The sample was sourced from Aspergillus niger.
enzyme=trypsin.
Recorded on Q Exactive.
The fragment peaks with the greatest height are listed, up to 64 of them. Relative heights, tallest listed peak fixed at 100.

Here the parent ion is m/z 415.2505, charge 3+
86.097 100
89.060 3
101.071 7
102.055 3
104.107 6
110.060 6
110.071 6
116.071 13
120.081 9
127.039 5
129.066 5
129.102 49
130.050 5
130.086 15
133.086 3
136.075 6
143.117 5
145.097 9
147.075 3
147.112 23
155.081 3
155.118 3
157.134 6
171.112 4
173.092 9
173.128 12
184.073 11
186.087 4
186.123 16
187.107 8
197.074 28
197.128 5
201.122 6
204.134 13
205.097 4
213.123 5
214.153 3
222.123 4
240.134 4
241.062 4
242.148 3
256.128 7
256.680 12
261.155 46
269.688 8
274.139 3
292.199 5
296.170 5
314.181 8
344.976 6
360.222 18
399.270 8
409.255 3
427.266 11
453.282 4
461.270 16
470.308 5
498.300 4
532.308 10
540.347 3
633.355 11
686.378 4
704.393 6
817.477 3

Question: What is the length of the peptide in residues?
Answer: A total of 13 residues.

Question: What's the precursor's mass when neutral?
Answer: 1242.730 Da, obtained as 3 × (m/z − 1.00728).

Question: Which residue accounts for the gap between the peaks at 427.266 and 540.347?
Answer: Observed 113.081, residue mass 113.084, matched to leucine or isoleucine (L/I).

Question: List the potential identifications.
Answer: IGKQIATATVGGK
Reliability: near certain, 99%

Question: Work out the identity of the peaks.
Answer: 147.112: y1; 204.134: y2; 261.155: y3; 360.222: y4; 461.270: y5; 532.308: y6; 633.355: y7; 704.393: y8; 817.477: y9; 171.112: b2; 427.266: b4; 540.347: b5; 129.102: y1-H2O; 130.086: y1-NH3; 186.123: y2-H2O; 187.107: y2-NH3; 686.378: y8-H2O; 409.255: b4-H2O; 143.117: a2; 399.270: a4; 145.097: int. AT-CO; 155.081: int. AT-H2O; 173.092: int. AT; 173.128: int. TV-CO; 201.122: int. TV; 214.153: int. QI-CO; 242.148: int. QI; 256.128: int. TAT-H2O; 274.139: int. TAT; 314.181: int. GKQ; 86.097: imm L/I; 101.071: imm Q

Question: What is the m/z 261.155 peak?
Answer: The ion observed at m/z 261.155 is y3. It represents the last 3 residues (GGK), charge 1+.

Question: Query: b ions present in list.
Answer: b2, b4 and b5.